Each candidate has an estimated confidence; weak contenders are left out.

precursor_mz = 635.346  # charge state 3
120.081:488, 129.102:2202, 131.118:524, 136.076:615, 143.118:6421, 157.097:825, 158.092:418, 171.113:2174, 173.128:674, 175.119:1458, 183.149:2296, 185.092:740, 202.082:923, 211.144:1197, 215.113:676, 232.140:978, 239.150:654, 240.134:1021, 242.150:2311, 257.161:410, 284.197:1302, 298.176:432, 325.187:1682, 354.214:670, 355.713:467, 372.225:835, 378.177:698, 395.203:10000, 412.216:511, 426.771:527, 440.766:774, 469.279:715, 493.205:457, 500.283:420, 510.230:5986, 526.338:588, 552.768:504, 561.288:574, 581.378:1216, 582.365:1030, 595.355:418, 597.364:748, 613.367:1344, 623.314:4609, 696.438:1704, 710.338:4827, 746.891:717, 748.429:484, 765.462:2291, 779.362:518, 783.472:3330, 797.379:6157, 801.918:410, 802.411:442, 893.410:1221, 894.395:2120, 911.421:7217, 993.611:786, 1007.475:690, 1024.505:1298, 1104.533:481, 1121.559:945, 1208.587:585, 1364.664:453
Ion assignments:
129.10,GV-CO internal
136.08,Imm-Y
143.12,a2
157.10,GV internal
158.09,y1-NH3
171.11,b2
175.12,y1
183.15,PL-CO internal
185.09,SP internal
202.08,NS internal
211.14,PL internal
215.11,y2-NH3
232.14,y2
242.15,LQ internal
257.16,QK internal
284.20,b3
298.18,SPL internal
325.19,PLN internal
372.23,KGVS internal
378.18,y3-NH3
395.20,y3
412.22,SPLN internal
440.77,b9^2+
493.21,y4-NH3
510.23,y4
552.77,y10-NH3^2+
561.29,y10^2+
623.31,y5
696.44,b7
746.89,y14^2+
765.46,b8-H2O
779.36,y7-H2O
783.47,b8
797.38,y7
801.92,y15-H2O^2+
802.41,y15-NH3^2+
893.41,y8-H2O
894.40,y8-NH3
911.42,y8
993.61,b10
1007.48,y9-NH3
1024.51,y9
1104.53,y10-NH3
1121.56,y10
1208.59,y11
Call: GILQKGVSPLNSSIDYGR [0.99]
Modifications: none | Formula: C83H138N24O27 | Monoisotopic mass: 1903.0163 Da | Intensity explained: 83% | Bond coverage: 13 of 17 | Observed mass: 1903.016 Da

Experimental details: Sample details: run type: standard. Which fragmentation method? HCD. Sample: chemically synthesised peptides.